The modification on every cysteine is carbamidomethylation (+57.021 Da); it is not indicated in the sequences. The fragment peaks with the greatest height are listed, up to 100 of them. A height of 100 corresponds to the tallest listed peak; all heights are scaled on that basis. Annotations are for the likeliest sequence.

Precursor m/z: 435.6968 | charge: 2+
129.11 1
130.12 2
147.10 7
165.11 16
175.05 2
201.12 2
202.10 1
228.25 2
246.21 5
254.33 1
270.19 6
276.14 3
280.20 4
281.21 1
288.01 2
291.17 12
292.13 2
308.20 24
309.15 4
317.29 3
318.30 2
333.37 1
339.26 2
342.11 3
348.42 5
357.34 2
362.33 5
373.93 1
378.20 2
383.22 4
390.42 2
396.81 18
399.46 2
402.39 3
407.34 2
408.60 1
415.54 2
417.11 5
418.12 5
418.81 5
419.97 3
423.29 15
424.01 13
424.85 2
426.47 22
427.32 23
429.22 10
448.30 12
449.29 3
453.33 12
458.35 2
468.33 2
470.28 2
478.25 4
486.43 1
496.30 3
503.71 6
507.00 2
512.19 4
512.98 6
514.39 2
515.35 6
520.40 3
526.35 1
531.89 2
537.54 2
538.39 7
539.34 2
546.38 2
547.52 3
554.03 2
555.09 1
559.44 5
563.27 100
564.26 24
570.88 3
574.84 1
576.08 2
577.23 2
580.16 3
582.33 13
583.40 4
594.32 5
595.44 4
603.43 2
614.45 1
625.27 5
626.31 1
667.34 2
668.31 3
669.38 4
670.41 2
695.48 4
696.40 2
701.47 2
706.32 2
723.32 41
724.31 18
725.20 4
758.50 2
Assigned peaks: y1 +K (147.10); y2 +V (246.21); y3 +A (317.29); y4 +M (448.30); y5 +D (563.27); y6 +C (723.32); b2 +FC (308.20); b3 +D (423.29); b5 +MA (625.27); b6 +V (724.31); a2 (280.20); y4 isotope (449.29); y5 isotope (564.26); b5 isotope (626.31); b6 isotope (725.20)
Match: FCDMAVK (99%)
Chemical formula: C37H59N9O11S2; Matched intensity: 43%; Backbone bonds with an ion: 6 of 6; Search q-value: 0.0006; Residues whose order the peaks leave open: none

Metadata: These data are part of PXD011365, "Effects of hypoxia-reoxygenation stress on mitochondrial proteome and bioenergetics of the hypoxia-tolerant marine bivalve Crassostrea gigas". This sample is of Magallana gigas origin. Conditions of this sample: material: gill mitochondria; extract: phosphoprotein-enriched mitochondrial proteins. The protease used was trypsin. Fragments were measured at unit resolution, so match them within 0.5 m/z.